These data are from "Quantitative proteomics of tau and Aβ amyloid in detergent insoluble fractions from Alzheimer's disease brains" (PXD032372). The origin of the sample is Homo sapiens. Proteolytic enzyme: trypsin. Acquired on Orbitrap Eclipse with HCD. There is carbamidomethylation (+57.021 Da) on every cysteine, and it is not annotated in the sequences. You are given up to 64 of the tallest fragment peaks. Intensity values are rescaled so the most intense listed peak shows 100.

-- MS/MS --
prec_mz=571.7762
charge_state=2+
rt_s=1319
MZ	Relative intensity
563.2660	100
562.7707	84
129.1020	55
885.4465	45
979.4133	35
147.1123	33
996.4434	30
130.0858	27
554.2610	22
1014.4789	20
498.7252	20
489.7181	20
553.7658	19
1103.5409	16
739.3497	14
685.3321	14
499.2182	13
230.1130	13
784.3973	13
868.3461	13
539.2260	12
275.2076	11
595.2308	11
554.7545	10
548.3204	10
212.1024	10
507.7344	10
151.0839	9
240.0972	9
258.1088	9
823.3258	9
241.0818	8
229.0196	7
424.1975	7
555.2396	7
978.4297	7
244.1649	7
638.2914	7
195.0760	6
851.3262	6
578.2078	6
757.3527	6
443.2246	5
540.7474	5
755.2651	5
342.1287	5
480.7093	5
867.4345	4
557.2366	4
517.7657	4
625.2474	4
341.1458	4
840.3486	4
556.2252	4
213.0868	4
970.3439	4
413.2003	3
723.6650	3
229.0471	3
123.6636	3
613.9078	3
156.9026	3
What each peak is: y1 +K at 147.1123, y2 +K at 275.2076, y4 +CL at 548.3204, y5 +D[Cation:Na] at 685.3321, y6 +V at 784.3973, y7 +T at 885.4465, y7 2+ at 443.2246, y8 +E at 1014.4789, b2 +QE at 258.1088, b5 +TVD[Cation:Na] at 595.2308, b6 +C at 755.2651, b7 +L at 868.3461, b8 +K at 996.4434, b8 2+ at 498.7252, y1-H2O at 129.1020, y1-NH3 at 130.0858, y7-H2O at 867.4345, b2-H2O at 240.0972, b2-NH3 at 241.0818, b3-H2O at 341.1458, b3-NH3 at 342.1287, b5-NH3 at 578.2078, b7-NH3 at 851.3262, b8-H2O at 978.4297, b8-NH3 at 979.4133, b8-H2O 2+ at 489.7181, a2 at 230.1130, a7 at 840.3486, parent-H2O 2+ at 562.7707, parent-NH3 2+ at 563.2660, internal D[Cation:Na]CLK at 539.2260
Sequence: QETVDCLKK + a sodium ion in place of a proton (+21.982 Da) (site open) (prob. 90%)
Precursor neutral mass: 1141.538 Da